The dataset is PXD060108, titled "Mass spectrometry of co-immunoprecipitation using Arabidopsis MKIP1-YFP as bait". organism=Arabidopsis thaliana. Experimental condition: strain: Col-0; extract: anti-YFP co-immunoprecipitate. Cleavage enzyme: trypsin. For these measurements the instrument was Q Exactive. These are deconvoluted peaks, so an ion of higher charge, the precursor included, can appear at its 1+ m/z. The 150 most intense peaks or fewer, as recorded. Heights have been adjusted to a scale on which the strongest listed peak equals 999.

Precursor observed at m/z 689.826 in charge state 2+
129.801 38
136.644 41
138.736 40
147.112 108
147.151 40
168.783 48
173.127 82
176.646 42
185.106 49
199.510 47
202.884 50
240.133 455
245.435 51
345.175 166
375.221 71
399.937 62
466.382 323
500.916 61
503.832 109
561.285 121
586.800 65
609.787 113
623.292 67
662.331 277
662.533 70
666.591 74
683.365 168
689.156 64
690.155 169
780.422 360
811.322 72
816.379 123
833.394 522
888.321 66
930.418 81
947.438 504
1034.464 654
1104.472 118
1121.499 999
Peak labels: 147.11 y1 +K, 375.22 y3 +EV, 561.29 y5 +GE, 662.33 y6 +T, 833.39 y8 +GN, 947.44 y9 +N, 1034.46 y10 +S, 1121.50 y11 +S, 345.18 b4, 930.42 y9-NH3, 1104.47 y11-NH3, 240.13 b3-H2O
First choice: GSISSNGNTGEEVK
P(correct): 99%
Could also be: none found
PTMs: none; Calculated monoisotopic mass: 1377.6372 Da; Matched intensity: 62%; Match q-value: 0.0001; Residues the ladder does not order: G1-I3, G7-N8, G10-E11, E12-V13